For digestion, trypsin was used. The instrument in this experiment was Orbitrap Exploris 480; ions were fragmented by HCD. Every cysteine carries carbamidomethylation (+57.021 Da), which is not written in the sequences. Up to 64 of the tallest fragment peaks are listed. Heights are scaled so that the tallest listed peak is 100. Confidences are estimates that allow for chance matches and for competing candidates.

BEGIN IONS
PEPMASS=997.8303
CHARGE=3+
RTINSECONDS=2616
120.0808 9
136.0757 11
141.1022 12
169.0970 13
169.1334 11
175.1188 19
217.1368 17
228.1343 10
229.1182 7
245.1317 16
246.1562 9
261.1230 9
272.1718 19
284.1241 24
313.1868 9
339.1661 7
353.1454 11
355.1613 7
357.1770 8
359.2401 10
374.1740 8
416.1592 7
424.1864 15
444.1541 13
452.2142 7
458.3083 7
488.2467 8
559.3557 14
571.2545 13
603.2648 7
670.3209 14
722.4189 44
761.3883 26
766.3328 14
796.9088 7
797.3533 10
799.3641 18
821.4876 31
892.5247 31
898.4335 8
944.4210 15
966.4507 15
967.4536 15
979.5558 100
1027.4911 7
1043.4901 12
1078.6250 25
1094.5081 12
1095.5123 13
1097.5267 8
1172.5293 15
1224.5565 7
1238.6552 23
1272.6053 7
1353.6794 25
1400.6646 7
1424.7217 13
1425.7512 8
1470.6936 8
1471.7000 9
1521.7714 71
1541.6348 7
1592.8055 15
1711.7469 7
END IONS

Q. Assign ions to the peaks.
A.
120.0808 imm. F
136.0757 imm. Y
141.1022 internal AP-CO
169.0970 internal AP
175.1188 y1
217.1368 a2
228.1343 internal VQ
229.1182 internal VE
245.1317 b2
246.1562 y2
261.1230 internal PY
284.1241 internal PAD
339.1661 internal EVQ-H2O
355.1613 internal APAD
357.1770 internal EVQ
359.2401 y3
374.1740 b3
424.1864 internal PYY
444.1541 internal PADC
458.3083 y4
559.3557 y5
571.2545 internal PYYF
670.3209 internal PYYFV
722.4189 y6
761.3883 y14 2+
796.9088 y15 2+
797.3533 b6
799.3641 internal PYYFVE
821.4876 y7
892.5247 y8
944.4210 b7
979.5558 y9
1043.4901 b8
1078.6250 y10
1172.5293 b9
1238.6552 y11
1353.6794 y12
1424.7217 y13
1470.6936 b12
1471.7000 b12 iso1
1521.7714 y14
1592.8055 y15

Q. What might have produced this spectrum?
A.
1. LMEPYYFVEVQAPADCVSAVYTVLAR (secure, 99%)

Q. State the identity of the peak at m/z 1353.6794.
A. Peak at m/z 1353.6794, assigned y12: the last 12 residues (DCVSAVYTVLAR), charge 1+.

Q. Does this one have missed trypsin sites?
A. There are none.

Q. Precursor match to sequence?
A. The error is +4.4 ppm, given a calculated m/z of 997.8259.